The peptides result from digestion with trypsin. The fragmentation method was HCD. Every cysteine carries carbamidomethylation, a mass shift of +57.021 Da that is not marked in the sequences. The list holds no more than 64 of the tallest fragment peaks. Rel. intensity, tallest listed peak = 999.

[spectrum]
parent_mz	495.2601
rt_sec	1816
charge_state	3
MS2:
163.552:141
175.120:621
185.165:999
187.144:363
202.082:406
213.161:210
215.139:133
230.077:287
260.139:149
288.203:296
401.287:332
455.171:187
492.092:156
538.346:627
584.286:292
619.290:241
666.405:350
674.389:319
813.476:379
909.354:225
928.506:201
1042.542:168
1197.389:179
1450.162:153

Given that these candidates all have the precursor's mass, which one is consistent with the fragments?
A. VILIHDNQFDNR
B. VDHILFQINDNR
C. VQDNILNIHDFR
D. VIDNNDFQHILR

D, that is, VIDNNDFQHILR. The b and y ions that match come to 2 for A, 1 for B, 1 for C and 9 for D.

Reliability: very high, 99%
Interpreted peaks: y1 = 175.12, a2 = 185.17, int(DN-CO) = 202.08, b2 = 213.16, int(DN) = 230.08, y2 = 288.20, y3 = 401.29, y4 = 538.35, y5 = 666.41, y6 = 813.48, y7 = 928.51, y8 = 1042.54